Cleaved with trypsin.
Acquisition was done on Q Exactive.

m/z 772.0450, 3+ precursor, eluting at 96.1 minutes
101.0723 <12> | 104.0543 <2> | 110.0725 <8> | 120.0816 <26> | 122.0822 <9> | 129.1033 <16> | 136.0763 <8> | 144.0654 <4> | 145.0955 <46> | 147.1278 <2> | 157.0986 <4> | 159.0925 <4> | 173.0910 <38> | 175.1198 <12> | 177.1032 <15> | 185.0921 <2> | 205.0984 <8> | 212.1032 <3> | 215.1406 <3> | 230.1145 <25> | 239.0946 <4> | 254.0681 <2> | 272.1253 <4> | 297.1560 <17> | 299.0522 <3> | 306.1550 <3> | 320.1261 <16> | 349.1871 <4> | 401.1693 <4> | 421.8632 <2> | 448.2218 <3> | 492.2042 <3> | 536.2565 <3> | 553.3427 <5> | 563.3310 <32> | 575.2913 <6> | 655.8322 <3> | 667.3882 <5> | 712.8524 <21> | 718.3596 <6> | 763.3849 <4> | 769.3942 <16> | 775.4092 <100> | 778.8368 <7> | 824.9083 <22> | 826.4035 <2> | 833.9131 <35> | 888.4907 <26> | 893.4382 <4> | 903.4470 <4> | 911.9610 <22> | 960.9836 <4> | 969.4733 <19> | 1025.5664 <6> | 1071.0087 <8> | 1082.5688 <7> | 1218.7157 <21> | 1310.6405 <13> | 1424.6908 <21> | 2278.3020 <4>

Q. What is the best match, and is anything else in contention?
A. TAGFDGVEINGGNGHLPDQFLR
Match probability: 99%
Also possible: none close

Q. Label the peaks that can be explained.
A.
- Imm-H, 110.0725
- Imm-F, 120.0816
- a2+, 145.0955
- b2+, 173.0910
- y1+, 175.1198
- int. GF-CO, 177.1032
- int. GF, 205.0984
- b3-H2O+, 212.1032
- b3+, 230.1145
- int. DGV, 272.1253
- b5+, 492.2042
- y4+, 563.3310
- y12++, 655.8322
- y13++, 712.8524
- y14++, 769.3942
- y6+, 775.4092
- y15-H2O++, 824.9083
- y15++, 833.9131
- y7+, 888.4907
- y17-NH3++, 903.4470
- y17++, 911.9610
- y18++, 969.4733
- y8+, 1025.5664
- y9+, 1082.5688
- y12+, 1310.6405
- y13+, 1424.6908

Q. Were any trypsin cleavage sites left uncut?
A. The peptide contains none.

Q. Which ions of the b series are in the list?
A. b2, b3 and b5.